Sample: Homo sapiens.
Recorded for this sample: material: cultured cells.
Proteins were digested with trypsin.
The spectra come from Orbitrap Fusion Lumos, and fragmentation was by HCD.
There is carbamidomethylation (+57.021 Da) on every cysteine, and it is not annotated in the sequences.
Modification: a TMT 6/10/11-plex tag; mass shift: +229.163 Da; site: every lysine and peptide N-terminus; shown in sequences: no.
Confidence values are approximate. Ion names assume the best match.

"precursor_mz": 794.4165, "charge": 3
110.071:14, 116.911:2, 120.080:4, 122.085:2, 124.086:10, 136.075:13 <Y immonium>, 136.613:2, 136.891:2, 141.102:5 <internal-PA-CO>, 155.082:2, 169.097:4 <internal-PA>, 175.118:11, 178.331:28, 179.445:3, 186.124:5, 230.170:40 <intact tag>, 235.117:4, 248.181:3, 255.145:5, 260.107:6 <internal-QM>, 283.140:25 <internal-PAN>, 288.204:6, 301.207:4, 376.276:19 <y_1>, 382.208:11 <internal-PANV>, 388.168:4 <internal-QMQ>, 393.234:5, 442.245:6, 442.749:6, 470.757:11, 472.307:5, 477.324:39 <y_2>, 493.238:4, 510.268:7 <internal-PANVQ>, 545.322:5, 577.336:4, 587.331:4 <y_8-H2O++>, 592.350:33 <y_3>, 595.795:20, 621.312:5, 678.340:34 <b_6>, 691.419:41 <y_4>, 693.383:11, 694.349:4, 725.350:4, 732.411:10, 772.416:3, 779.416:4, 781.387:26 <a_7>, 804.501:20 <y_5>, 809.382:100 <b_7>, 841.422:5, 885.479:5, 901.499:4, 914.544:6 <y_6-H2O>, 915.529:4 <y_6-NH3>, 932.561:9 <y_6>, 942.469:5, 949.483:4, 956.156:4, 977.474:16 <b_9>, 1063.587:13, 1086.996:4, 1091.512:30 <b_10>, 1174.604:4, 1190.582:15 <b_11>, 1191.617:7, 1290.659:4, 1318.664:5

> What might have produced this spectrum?
GGYGGGMPANVQMQLVDTK
Reliability: confident

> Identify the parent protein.
CDC42 small effector protein 2 (CDC42SE2, Q9NRR3), residues 64 to 82.